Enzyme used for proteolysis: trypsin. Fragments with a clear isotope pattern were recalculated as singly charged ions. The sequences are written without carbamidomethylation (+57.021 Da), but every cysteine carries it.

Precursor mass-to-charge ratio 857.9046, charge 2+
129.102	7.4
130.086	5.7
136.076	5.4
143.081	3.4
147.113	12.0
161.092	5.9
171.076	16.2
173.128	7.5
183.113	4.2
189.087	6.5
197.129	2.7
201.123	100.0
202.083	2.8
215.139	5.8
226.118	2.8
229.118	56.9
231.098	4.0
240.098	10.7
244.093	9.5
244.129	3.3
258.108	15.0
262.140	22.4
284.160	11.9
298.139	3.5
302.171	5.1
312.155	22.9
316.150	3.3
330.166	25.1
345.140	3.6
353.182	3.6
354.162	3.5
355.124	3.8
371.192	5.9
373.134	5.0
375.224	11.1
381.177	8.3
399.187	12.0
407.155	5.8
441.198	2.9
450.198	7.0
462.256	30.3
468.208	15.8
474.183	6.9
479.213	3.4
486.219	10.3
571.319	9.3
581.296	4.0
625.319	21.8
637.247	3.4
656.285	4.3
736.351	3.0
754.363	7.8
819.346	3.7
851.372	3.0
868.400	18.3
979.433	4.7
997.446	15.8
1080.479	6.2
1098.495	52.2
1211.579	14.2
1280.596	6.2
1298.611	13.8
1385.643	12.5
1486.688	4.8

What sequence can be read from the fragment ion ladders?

The precursor at m/z 857.9046 with charge 2+ has a neutral mass of 1713.795 Da.

y series, C-terminal end first, starting from the mass of water plus a proton (19.018):
y1 147.113: +128.095 = K
y2 262.140: +115.027 = D
y3 375.224: +113.084 = L/I
y4 462.256: +87.032 = S
y5 625.319: +163.063 = Y
y6 754.363: +129.044 = E
y7 868.400: +114.037 = N
y8 997.446: +129.046 = E
y9 1098.495: +101.049 = T
y10 1211.579: +113.084 = L/I
y11 1298.611: +87.032 = S
y12 1385.643: +87.032 = S
y13 1486.688: +101.045 = T
The last y ion falls 228.11 short of MH+, which corresponds to maybe D + L/I, or E + V; order not shown

The b series is read from the N-terminus and starts from a proton (1.007):
b2 229.118: +228.111 = maybe D + L/I, or E + V, or M + P; order not shown
b3 330.166: +101.048 = T

The steps fix <228.111>TSSLTENEYSLDK, where a mass stands for residues that they leave open. L = Leu or Ile.

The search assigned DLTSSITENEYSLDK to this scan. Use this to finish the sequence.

DL accounts for the 228.111 gap (calc. 228.111).
The peptide's calculated mass is 1713.794 Da.

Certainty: secure
Assignments:
201.12	a(2)
229.12	b(2)
1098.50	y(9)
462.26	y(4)
330.17	b(3)
312.16	b(3)-H2O
262.14	y(2)
625.32	y(5)
868.40	y(7)
171.08	internal-TS-H2O
997.45	y(8)
1211.58	y(10)
1298.61	y(11)
1385.64	y(12)
147.11	y(1)
399.19	b(4)-H2O
375.22	y(3)
486.22	b(5)-H2O
244.09	internal-EN
754.36	y(6)
129.10	y(1)-H2O
474.18	internal-TENE
189.09	internal-TS
1080.48	y(9)-H2O
1280.60	y(11)-H2O
161.09	internal-TS-CO
407.16	internal-NEY
215.14	internal-LT
130.09	y(1)-NH3
136.08	imm Y
302.17	a(3)
373.13	internal-ENE
1486.69	y(13)
979.43	y(8)-H2O
231.10	internal-TE
355.12	internal-ENE-H2O
345.14	internal-TEN
298.14	internal-SLD-H2O
479.21	internal-YSLD
316.15	internal-SLD
244.13	y(2)-H2O
736.35	y(6)-H2O
851.37	y(7)-NH3
197.13	internal-LT-H2O